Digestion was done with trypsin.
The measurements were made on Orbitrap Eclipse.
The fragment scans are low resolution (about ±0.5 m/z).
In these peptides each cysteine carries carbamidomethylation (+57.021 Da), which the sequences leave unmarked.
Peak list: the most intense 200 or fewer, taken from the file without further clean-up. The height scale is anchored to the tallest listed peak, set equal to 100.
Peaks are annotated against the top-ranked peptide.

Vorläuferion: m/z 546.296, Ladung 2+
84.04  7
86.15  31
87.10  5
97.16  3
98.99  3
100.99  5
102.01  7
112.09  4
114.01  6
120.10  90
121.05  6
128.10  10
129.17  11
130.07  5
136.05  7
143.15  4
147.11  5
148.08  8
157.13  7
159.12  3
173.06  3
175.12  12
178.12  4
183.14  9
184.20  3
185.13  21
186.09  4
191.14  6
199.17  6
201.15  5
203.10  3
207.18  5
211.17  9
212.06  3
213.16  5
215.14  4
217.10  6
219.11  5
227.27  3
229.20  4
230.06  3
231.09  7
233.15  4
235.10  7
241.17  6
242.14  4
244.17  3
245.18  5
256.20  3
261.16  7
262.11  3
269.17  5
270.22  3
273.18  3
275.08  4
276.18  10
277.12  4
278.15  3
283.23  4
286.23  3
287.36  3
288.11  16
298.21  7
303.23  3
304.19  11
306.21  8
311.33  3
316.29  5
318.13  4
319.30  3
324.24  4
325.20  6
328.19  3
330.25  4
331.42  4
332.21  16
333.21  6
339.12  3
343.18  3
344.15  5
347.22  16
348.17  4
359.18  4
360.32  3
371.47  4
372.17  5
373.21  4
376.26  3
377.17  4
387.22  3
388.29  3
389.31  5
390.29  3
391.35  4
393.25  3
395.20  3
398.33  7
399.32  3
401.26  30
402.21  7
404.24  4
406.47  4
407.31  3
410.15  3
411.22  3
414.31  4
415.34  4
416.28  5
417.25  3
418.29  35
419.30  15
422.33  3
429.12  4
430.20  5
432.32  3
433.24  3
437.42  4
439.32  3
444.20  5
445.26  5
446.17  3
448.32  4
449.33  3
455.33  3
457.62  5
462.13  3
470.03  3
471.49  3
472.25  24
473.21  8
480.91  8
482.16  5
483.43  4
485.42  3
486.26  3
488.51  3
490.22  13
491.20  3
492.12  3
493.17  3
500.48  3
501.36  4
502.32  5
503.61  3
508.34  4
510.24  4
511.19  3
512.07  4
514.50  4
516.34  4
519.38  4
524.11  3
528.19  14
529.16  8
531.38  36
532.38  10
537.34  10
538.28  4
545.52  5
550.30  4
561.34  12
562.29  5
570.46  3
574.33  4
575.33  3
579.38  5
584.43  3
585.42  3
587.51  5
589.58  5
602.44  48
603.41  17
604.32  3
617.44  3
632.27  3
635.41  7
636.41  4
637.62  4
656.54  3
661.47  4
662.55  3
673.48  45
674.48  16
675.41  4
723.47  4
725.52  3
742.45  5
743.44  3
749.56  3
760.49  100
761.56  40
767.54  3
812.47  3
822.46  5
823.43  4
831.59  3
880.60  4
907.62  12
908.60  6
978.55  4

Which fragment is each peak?
175.12 = y(1) +R, 276.18 = y(2) +T, 347.22 = y(3) +A, 418.29 = y(4) +A, 531.38 = y(5) +L, 602.44 = y(6) +A, 673.48 = y(7) +A, 760.49 = y(8) +S, 907.62 = y(9) +F, 978.55 = y(10) +A, 185.13 = b(2) +[Acetyl]-AA, 332.21 = b(3) +F, 490.22 = b(5) +SA, 561.34 = b(6) +A, 480.91 = y(10)-H2O++, 472.25 = b(5)-H2O, 304.19 = a(3), 401.26 = b(4)-H2O or y(4)-NH3, 537.34 = parent-H2O++, 120.10 = imm F, 473.21 = b(5)-H2O M+1, 491.20 = b(5) M+1, 532.38 = y(5) M+1, 562.29 = b(6) M+1, 603.41 = y(6) M+1, 761.56 = y(8) M+1, 908.60 = y(9) M+1

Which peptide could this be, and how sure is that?
[Acetyl]-AAFSAALAATR
Confidence in the match: almost certain

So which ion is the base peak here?
m/z 760.49 represents y(8), namely the last 8 residues (SAALAATR), charge 1+.

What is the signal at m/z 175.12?
Identity of m/z 175.12: y(1) - the last residue (R), charge 1+.